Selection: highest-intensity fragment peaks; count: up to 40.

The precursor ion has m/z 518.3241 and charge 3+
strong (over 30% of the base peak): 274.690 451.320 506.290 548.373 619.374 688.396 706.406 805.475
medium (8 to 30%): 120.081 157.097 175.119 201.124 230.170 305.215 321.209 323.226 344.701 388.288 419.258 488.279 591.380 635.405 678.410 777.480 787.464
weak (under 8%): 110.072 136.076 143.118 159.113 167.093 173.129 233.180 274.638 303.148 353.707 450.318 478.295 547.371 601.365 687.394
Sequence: (+304.21)-NSLSVLSPK(+304.21)
Reliability: confident, 99%
Mods: a TMTpro tag on the N-terminus and a TMTpro tag on K9 | Error: +1.5 ppm | Intensity explained: 81% | Cleavages seen: 8 of 8 | Protein: Volume-regulated anion channel subunit LRRC8C (LRRC8C, Q8TDW0) | Taxon: Homo sapiens | Order not shown by the fragments: none
Assigned peaks:
688.396 b4-H2O+
548.373 y2+
706.406 b4+
451.320 y1+
506.290 b2+
274.690 y2++
805.475 b5+
619.374 b3+
419.258 b1+
635.405 y3+
787.464 b5-H2O+
305.215 tag ion
777.480 a5+
591.380 a3+
201.124 int(SL)
678.410 a4+
488.279 b2-H2O+
478.295 a2+
601.365 b3-H2O+
173.129 int(SL-CO)

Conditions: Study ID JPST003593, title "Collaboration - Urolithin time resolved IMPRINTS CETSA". Species: Homo sapiens. The sample: strain: HEK293; material: cells; fraction: 18. The digest was prepared with trypsin. How were the spectra acquired? On Q Exactive, using HCD.